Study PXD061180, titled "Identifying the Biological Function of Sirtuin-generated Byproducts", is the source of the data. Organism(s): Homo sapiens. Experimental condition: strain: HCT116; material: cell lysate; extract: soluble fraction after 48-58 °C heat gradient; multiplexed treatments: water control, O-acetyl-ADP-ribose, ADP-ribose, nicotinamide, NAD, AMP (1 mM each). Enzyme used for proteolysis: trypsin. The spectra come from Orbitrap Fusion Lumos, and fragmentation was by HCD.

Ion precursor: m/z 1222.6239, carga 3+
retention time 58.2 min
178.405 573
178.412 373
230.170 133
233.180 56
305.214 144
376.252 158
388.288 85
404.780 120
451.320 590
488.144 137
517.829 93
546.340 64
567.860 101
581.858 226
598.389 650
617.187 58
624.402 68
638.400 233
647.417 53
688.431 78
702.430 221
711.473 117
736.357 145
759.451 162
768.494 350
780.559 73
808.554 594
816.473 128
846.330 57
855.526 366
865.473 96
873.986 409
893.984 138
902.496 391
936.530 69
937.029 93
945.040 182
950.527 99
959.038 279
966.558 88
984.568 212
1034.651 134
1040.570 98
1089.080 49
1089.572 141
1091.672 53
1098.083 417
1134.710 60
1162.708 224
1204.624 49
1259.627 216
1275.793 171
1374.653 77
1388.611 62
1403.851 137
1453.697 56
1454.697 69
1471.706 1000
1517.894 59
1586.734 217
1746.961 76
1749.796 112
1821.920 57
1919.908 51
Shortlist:
#1 (tmtpro)-AK(tmtpro)PEGALQNNDGLYDPDC(cam)DESGLFK(tmtpro): very strong, 99%
Monoisotopic mass: 3664.8501 Da
Precursor error: -0.1 ppm
Cleavages seen: 22 of 24
Protein match: Epithelial cell adhesion molecule (EPCAM, P16422)
Location: 82-106
Taxon: Homo sapiens
Precursor neutral mass: 3664.850 Da
Residues the ladder does not order: P3-E4, C18-D19
Ion assignments:
- 1471.706: y10
- 598.389: y2
- 808.554: b2
- 451.320: y1
- 1098.083: b15 2+
- 873.986: b11 2+
- 902.496: b12 2+
- 855.526: y5
- 768.494: y4
- 959.038: b13 2+
- 638.400: b7 2+
- 581.858: b6 2+
- 1162.708: b6
- 702.430: b8 2+
- 1586.734: y11
- 1259.627: y8
- 984.568: y6
- 1275.793: b7
- 759.451: b9 2+
- 376.252: b1
- 736.357: y10 2+
- 305.214: whole tag
- 1089.572: b15-NH3 2+
- 893.984: b12-NH3 2+
- 488.144: int DPDC(cam)
- 1403.851: b8
- 1034.651: b4
- 816.473: b10 2+
- 404.780: b2 2+
- 711.473: y3
- 1749.796: y12
- 950.527: b13-NH3 2+
- 1040.570: b14 2+
- 865.473: b11-NH3 2+
- 517.829: b4 2+
- 966.558: y6-H2O
- 1374.653: y9
- 1746.961: b11
- 780.559: a2
- 1454.697: y10-H2O iso1
- 546.340: b5 2+
- 1134.710: a6
- 1517.894: b9
- 617.187: int PDC(cam)DE
- 1453.697: y10-H2O
- 1091.672: b5
- 1919.908: y14
- 1089.080: b15-H2O 2+